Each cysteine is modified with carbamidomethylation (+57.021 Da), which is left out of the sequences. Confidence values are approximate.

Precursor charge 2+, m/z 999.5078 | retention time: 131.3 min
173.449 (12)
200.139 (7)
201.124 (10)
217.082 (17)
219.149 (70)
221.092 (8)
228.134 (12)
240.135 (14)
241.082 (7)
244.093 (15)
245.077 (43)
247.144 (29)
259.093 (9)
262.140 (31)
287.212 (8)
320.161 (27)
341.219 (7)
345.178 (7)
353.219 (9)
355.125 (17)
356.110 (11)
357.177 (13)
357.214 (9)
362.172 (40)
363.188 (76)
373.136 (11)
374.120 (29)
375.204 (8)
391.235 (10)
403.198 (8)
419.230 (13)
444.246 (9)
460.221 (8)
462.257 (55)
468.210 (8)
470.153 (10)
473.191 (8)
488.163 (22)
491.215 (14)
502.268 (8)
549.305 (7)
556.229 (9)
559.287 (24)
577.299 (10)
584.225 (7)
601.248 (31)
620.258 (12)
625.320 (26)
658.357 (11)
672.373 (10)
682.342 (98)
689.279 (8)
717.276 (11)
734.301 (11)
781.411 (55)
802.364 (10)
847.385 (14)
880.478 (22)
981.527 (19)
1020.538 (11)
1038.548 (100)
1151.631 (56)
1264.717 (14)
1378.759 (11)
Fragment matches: 200.14: internal NL-CO, 201.12: internal TV, 217.08: internal TD, 219.15: a2, 221.09: internal GY, 228.13: internal NL, 241.08: internal EE-H2O, 244.09: internal EN, 245.08: internal DE, 247.14: b2, 259.09: internal EE, 262.14: y2, 320.16: internal VGY, 341.22: internal NLL, 345.18: y3-H2O, 355.13: internal EEN-H2O, 356.11: internal DEE-H2O, 357.18: internal ENL, 357.21: internal GTVV, 362.17: b3, 363.19: y3, 373.14: internal EEN, 374.12: internal DEE, 419.23: internal VVGY, 444.25: y4-H2O, 462.26: y4, 473.19: internal VDEE, 488.16: internal DEEN, 491.22: b4, 620.26: b5, 625.32: y5, 682.34: y6, 717.28: b6-NH3, 734.30: b6, 781.41: y7, 847.39: b7, 880.48: y8, 981.53: y9, 1020.54: y10-H2O, 1038.55: y10, 1151.63: y11, 1264.72: y12, 1378.76: y13
Peptide matches:
1. FVDEENLLGTVVGYVTDK | 0.99
Mods: none
Chemical formula: C90H140N20O31
Theoretical neutral mass: 1996.9993 Da
Precursor error: +0.9 ppm
Matched intensity: 82%
Protein: Phosphoribosylformylglycinamidine synthase (purL, D5RA32)
Species: Fusobacterium nucleatum
Neutral mass: 1997.001 Da

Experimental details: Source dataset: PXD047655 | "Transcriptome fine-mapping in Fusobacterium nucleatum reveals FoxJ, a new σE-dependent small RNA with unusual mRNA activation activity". Sample: Fusobacterium nucleatum subsp. nucleatum ATCC 23726. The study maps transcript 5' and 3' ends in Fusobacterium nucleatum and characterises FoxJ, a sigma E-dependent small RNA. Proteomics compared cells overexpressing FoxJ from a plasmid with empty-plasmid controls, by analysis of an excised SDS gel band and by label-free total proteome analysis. The sample was digested using trypsin. Mass spectrometer Orbitrap Fusion, fragmentation HCD.